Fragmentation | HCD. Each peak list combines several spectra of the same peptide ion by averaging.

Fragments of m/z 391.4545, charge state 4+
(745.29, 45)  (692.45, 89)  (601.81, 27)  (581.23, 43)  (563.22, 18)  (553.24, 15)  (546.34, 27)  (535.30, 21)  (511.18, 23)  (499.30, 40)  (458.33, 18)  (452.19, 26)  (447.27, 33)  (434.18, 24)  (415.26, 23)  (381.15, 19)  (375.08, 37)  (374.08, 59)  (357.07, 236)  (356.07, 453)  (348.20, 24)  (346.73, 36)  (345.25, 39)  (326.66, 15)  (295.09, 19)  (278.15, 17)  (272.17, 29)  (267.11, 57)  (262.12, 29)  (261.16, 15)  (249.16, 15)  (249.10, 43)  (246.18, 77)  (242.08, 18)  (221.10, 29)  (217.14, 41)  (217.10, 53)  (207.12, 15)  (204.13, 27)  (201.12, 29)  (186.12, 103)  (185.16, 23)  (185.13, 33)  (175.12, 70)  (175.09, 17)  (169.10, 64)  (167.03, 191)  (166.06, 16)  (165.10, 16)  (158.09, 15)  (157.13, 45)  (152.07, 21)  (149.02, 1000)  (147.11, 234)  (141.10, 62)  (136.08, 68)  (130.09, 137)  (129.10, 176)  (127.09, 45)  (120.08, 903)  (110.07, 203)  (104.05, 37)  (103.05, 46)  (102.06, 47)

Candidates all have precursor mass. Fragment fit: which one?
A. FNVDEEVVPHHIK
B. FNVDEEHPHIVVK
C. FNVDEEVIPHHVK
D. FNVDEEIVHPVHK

Answer: B

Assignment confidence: very strong, 99%
Peaks accounted for: imm. F at 120.08, y1 at 147.11, imm. H at 110.07, y1-H2O at 129.10, y1-NH3 at 130.09, y6 at 692.45, y2 at 246.18, imm. E at 102.06, y3 at 345.25, y6(2+) at 346.73, int. PHIV at 447.27, b2 at 262.12, int. PHIVV at 546.34, y10(2+) at 601.81, int. PHI at 348.20, y7(2+) at 415.26, int. DEEH at 511.18, y9-H2O(2+) at 535.30, y4 at 458.33, b9(2+) at 553.24